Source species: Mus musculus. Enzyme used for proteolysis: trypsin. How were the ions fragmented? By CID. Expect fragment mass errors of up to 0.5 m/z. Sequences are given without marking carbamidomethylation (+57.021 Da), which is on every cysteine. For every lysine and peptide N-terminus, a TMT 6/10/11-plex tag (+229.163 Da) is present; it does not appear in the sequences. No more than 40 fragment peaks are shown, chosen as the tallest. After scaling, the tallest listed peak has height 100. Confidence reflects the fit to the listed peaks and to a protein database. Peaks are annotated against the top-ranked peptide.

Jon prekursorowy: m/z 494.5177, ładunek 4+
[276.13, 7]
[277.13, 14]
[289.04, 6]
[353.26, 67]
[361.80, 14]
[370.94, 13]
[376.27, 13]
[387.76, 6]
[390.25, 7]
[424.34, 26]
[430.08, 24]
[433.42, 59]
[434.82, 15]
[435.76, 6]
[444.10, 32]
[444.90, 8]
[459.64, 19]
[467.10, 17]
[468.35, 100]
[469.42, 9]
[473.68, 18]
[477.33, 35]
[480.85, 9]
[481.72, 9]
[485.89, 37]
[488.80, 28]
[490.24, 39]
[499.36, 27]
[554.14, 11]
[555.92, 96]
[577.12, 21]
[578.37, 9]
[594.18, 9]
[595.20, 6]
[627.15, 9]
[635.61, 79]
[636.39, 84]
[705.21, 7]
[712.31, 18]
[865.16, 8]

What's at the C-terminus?
The residue is lysine (K).

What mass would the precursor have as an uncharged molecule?
Subtract 1.00728 from the m/z and multiply the result by 4: 1974.042 Da.

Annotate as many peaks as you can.
376.27 (y1); 434.82 (y5++); 499.36 (y6++); 555.92 (y7++); 635.61 (y8++); 424.34 (y8+++); 467.10 (y9+++); 430.08 (b2); 577.12 (b3); 289.04 (b3++); 705.21 (b4); 353.26 (b4++); 865.16 (b5); 554.14 (b7++); 480.85 (b6-H2O++); 370.94 (y7+++ or y4++)

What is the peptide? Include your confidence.
AEFQCLEQNHLK
Confidence: 99%

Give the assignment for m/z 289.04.
m/z 289.04 is identified as b3++, representing the first 3 residues (AEF), charge 2+.

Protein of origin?
RB1-inducible coiled-coil protein 1 (Rb1cc1, Q9ESK9), residues 974 to 985.

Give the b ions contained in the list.
b2, b3, b4, b5 and b7.